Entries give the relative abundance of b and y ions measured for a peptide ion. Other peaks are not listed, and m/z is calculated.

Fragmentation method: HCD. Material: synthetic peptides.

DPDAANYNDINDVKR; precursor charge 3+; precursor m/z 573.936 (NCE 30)
175.119/30% [y(1)]  213.087/56% [b(2)]
303.214/15% [y(2)]  316.180/7% [y(5)^2+]
328.114/65% [b(3)]  372.722/12% [y(6)^2+]
399.151/37% [b(4)]  402.282/15% [y(3)]
430.235/12% [y(7)^2+]  470.188/23% [b(5)]
487.257/27% [y(8)^2+]  517.309/10% [y(4)]
568.788/33% [y(9)^2+]  584.231/15% [b(6)]
625.810/86% [y(10)^2+]  631.352/82% [y(5)]
661.328/100% [y(11)^2+]  696.847/57% [y(12)^2+]
747.294/13% [b(7)]  754.360/72% [y(13)^2+]
859.463/27% [y(7)]  973.506/34% [y(8)]
976.364/10% [b(9)]

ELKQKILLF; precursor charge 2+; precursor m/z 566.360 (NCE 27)
166.086/54% [y(1)]  243.134/17% [b(2)]
279.170/100% [y(2)]  370.737/4% [b(6)^2+]
371.229/5% [b(3)]  392.254/8% [y(3)]
427.279/11% [b(7)^2+]  445.297/67% [y(7)^2+]
483.821/50% [b(8)^2+]  499.287/10% [b(4)]
501.839/54% [y(8)^2+]  505.338/3% [y(4)]
627.382/9% [b(5)]  633.433/18% [y(5)]
740.466/27% [b(6)]  761.492/37% [y(6)]
853.551/50% [b(7)]  889.587/36% [y(7)]
966.635/16% [b(8)]

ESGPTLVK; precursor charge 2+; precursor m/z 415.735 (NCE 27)
147.113/99% [y(1)]  217.082/7% [b(2)]
230.660/1% [y(4)^2+]  246.181/81% [y(2)]
279.186/94% [y(5)^2+]  307.697/46% [y(6)^2+]
351.213/15% [y(7)^2+]  359.265/50% [y(3)]
460.313/60% [y(4)]  557.366/57% [y(5)]
614.387/100% [y(6)]  701.419/30% [y(7)]

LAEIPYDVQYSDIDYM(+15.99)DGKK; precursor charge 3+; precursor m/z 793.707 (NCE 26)
147.113/1% [y(1)]  185.128/58% [b(2)]
314.171/100% [b(3)]  332.229/8% [y(3)]
427.255/12% [b(4)]  594.292/1% [y(5)]
757.355/8% [y(6)]  846.875/3% [y(14)^2+]
872.382/7% [y(7)]  928.406/1% [y(15)^2+]
976.933/37% [y(16)^2+]  985.466/5% [y(8)]
1033.475/1% [y(17)^2+]  1100.493/4% [y(9)]
1187.525/8% [y(10)]  1350.588/6% [y(11)]
1478.647/3% [y(12)]

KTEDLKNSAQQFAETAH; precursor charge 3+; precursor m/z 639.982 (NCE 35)
156.077/100% [y(1)]  227.114/23% [y(2)]
230.150/4% [b(2)]  264.624/1% [y(5)^2+]
328.162/18% [y(3)]  338.158/1% [y(6)^2+]
358.203/1% [b(6)^2+]  359.193/3% [b(3)]
402.188/1% [y(7)^2+]  457.204/14% [y(4)]
458.740/1% [b(8)^2+]  466.217/1% [y(8)^2+]
474.219/7% [b(4)]  494.259/2% [b(9)^2+]
528.241/15% [y(5)]  545.252/1% [y(10)^2+]
558.288/3% [b(10)^2+]  587.304/7% [b(5)]
622.318/2% [b(11)^2+]  666.321/2% [y(12)^2+]
675.310/11% [y(6)]  695.852/1% [b(12)^2+]
715.398/3% [b(6)]  722.863/2% [y(13)^2+]
731.370/1% [b(13)^2+]  780.376/1% [y(14)^2+]
795.892/1% [b(14)^2+]  803.368/3% [y(7)]
829.441/1% [b(7)]  844.897/1% [y(15)^2+]
846.415/1% [b(15)^2+]  895.421/2% [y(16)^2+]
931.427/2% [y(8)]  987.511/2% [b(9)]
1002.464/2% [y(9)]  1089.496/1% [y(10)]
1115.569/1% [b(10)]

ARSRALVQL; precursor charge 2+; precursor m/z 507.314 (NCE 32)
132.102/27% [y(1)]  236.143/5% [b(4)^2+]
260.160/39% [y(2)]  271.662/9% [b(5)^2+]
328.204/19% [b(6)^2+]  359.229/7% [y(3)]
377.738/48% [b(7)^2+]  441.767/100% [b(8)^2+]
471.279/13% [b(4)]  471.796/12% [y(8)^2+]
655.400/5% [b(6)]  699.451/8% [y(6)]
754.468/15% [b(7)]  786.483/53% [y(7)]

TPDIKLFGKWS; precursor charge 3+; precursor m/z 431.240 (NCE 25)
106.050/6% [y(1)]  199.108/9% [b(2)]
292.129/10% [y(2)]  312.661/5% [y(5)^2+]
314.135/9% [b(3)]  334.703/4% [b(6)^2+]
369.203/5% [y(6)^2+]  420.224/2% [y(3)]
427.219/5% [b(4)]  433.250/9% [y(7)^2+]
477.246/18% [y(4)]  489.792/18% [y(8)^2+]
500.795/1% [b(9)^2+]  547.306/51% [y(9)^2+]
555.314/4% [b(5)]  593.835/3% [b(10)^2+]
595.832/100% [y(10)^2+]  624.314/22% [y(5)]
668.398/2% [b(6)]  737.398/14% [y(6)]
865.493/5% [y(7)]  978.577/3% [y(8)]
1093.604/1% [y(9)]